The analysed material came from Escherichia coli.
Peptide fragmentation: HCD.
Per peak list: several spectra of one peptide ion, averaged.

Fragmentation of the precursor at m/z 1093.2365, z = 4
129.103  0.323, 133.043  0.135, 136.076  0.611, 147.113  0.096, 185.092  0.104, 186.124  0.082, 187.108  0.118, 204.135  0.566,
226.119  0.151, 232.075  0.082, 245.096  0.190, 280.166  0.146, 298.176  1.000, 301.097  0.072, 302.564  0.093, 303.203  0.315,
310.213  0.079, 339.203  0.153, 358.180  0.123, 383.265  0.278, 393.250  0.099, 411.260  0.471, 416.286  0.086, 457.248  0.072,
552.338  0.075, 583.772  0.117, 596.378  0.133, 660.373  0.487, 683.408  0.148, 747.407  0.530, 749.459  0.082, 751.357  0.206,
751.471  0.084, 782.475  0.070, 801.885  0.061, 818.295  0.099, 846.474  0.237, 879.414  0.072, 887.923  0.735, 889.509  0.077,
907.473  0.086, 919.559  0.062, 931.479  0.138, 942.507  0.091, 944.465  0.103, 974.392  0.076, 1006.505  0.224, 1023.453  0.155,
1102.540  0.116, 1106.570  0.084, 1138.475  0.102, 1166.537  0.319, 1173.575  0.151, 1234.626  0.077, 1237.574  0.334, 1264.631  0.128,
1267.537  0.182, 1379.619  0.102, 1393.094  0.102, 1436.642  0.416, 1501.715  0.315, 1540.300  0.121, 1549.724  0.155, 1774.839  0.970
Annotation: y1 = 147.113 | y2 = 204.135 | y3 = 303.203 | y4 = 416.286 | y6 = 660.373 | y7 = 747.407 | y8 = 846.474 | y9 = 1006.505 | y10 = 1166.537 | y10 2+ = 583.772 | y11 = 1237.574 | b2 = 187.108 | b9 = 931.479 | y1-H2O = 129.103 | y2-H2O = 186.124 | y6-CH4SO = 596.378 | y7-CH4SO = 683.408 | y8-CH4SO = 782.475 | y9-CH4SO = 942.507 | y10-CH4SO = 1102.540 | y11-CH4SO = 1173.575 | internal-PM[Oxidation]I = 358.180 | internal-PM[Oxidation]IV = 457.248 | immonium C(cam) = 133.043 | immonium Y = 136.076
Rank 1: VSIDTSSLQYENDDLMRPDFN[Deamidated]NDDYAIAC[Carbamidomethyl]C[Carbamidomethyl]VSPM[Oxidation]IVGK, 30% / VSIDTSSLQYENDDLMRPDFNN[Deamidated]DDYAIAC[Carbamidomethyl]C[Carbamidomethyl]VSPM[Oxidation]IVGK, 30% / VSIDTSSLQYEN[Deamidated]DDLMRPDFNNDDYAIAC[Carbamidomethyl]C[Carbamidomethyl]VSPM[Oxidation]IVGK, 30%
Positional isomers that this scan does not fully resolve.
Source protein: Formate acetyltransferase 1 (pflB, P09373); Protein positions: 391-428; Protein's organism: Escherichia coli